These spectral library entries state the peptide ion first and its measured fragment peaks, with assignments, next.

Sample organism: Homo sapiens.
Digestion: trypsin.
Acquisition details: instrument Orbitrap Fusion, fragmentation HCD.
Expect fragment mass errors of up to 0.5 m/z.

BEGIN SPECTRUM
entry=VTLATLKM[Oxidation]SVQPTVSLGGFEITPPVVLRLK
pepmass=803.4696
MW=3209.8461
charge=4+
             Peak m/z    relative abundance                 label
                129.1                    87                y1-H2O
                173.1                   154                    a2
                181.1                    65
                183.1                    70                b2-H2O
                187.2                    73
                199.1                    62
                201.1                   125                    b2
                280.2                    57
                296.2                   136                b3-H2O
                363.2                    58
                367.2                    77                b4-H2O
                385.3                    94                    b4
                391.2                    61
                412.9                   117                  y7++
                461.5                   779                  y8++
                462.4                   194
                472.4                    97
                481.5                    77                  b9++
                486.2                    70
                512.5                    74                y4-NH3
                581.5                    78                b6-H2O
                590.4                   126
                591.4                    85
                595.1                    85                 b11++
                599.4                    73                    b6
                628.6                   106                    y5
                641.5                    53
                675.4                    90                y19+++
                676.4                    66
                704.5                    64
                734.8                    81
                763.8                   256                 y14++
                764.7                    92
                794.5                    76
                798.4                    73
                805.6                   123
                824.7                   261                    y7
                825.6                   144                y7 13C
                863.8                   250                 y16++
                875.5                   117
                913.4                   165                 y17++
                921.7                   999                    y8
                922.7                   562                y8 13C
                923.6                   177
                961.7                   126                    b9
                963.9                   121                 y18++
               1012.5                   924                 y19++
               1013.3                   509
               1022.7                   384                    y9
               1023.7                   264                y9 13C
               1060.7                   144                   b10
               1067.9                   187
               1102.6                    75
               1135.8                   134                   y10
               1136.8                   115               y10 13C
               1188.7                   177                   b11
               1189.7                   135               b11 13C
               1190.8                    72
               1264.9                    91                   y11
               1265.8                    91               y11 13C
               1469.0                    54                   y13
               1526.0                    89                   y14
               1527.0                    87               y14 13C
               1528.0                    56
END SPECTRUM
Certainty: 0.99

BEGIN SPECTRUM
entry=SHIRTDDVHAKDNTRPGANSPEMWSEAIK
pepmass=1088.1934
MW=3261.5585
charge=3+
             Peak m/z    relative abundance                 label
                129.2                    45                y1-H2O
                130.2                    44
                147.2                    62                    y1
                260.3                    72                    y2
                288.2                    23
                331.3                    76                    y3
                460.4                    32                    y4
                531.5                    51                  b9++
                547.4                    61                    y5
                566.8                    38
                631.0                    37                 b11++
                679.5                    29
                688.7                    59                 b12++
                697.0                    88
                697.7                    90
                698.7                    27
                710.5                   104                    b6
                711.5                    45                b6 13C
                771.5                    73
                772.5                    43
                783.5                   102
                784.6                    57
                825.6                   221                    b7
                826.6                    88                b7 13C
                844.5                   131                b23+++
                874.0                    78                 b15++
                874.7                    76
                897.3                    74
                935.6                   142   y17-H2O++ or b25+++
                945.3                   165
                972.5                   137
                973.2                   114
                978.6                   383
                996.5                   132
               1002.3                   999                 y18++
               1024.7                   197
               1040.1                   597
               1082.9                   954
               1090.5                   185                    y9
               1101.9                    32                 y20++
               1132.7                    24                   b10
               1146.9                    41
               1170.7                    23
               1190.9                    23
               1192.0                    24
               1200.4                   125                 b22++
               1201.3                    47
               1220.0                   213                 y22++
               1220.8                    90
               1266.0                   119                 b23++
               1277.4                   102                 y23++
               1359.0                    73                 b24++
               1359.8                    41
               1375.8                    87                   b12
               1376.8                    58               b12 13C
               1392.9                    90
               1393.9                    89
               1467.1                    86                 b26++
               1468.0                    46
               1488.5                    24
               1502.5                    86                 b27++
               1503.4                    41
               1516.8                    22                   y14
               1559.1                    27                 b28++
END SPECTRUM
Certainty: 0.99

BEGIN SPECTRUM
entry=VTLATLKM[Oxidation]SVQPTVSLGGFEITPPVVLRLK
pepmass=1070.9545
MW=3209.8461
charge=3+
             Peak m/z    relative abundance                 label
                129.2                   142                y1-H2O
                280.2                    89
                296.2                   110                b3-H2O
                367.3                   159                b4-H2O
                385.3                   208                    b4
                461.6                   469                  y8++
                462.5                   114
                468.3                    99                b5-H2O
                482.3                    88
                486.4                   102                    b5
                512.2                    96                  y9++
                581.4                   156                b6-H2O
                586.2                    89
                590.3                    95
                594.7                   141
                599.5                    89                    b6
                628.5                    95                    y5
                633.2                    88                 y11++
                685.0                   177
                706.6                    97                 y12++
                735.2                   117                 y13++
                763.7                   126                 y14++
                778.6                   118
                787.3                   128                 b15++
                788.3                   133
                823.4                   241
                824.5                   208
                825.7                   129
                863.8                   160                 y16++
                875.5                   112
                876.6                   123
                921.7                   999                    y8
                922.7                   624                y8 13C
                923.7                   219
                949.8                   155
                961.5                   100                    b9
                978.8                   137
               1012.5                   348                 y19++
               1022.7                   584                    y9
               1023.8                   380                y9 13C
               1050.4                   283
               1092.2                   337
               1135.9                   311                   y10
               1136.9                   234               y10 13C
               1140.2                   175
               1188.8                   464                   b11
               1189.8                   409               b11 13C
               1190.8                   201
               1211.1                   244
               1212.0                   163
               1234.4                   173
               1264.9                   306                   y11
               1265.9                   201               y11 13C
               1266.9                   144
               1306.9                   177                 y24++
               1307.9                   118
               1411.9                   121                   y12
               1469.0                   156                   y13
               1470.0                   134               y13 13C
               1485.8                    94                   b14
               1526.0                   226                   y14
               1527.0                   255               y14 13C
               1528.0                   127
               1726.1                    89                   y16
END SPECTRUM
Certainty: 0.99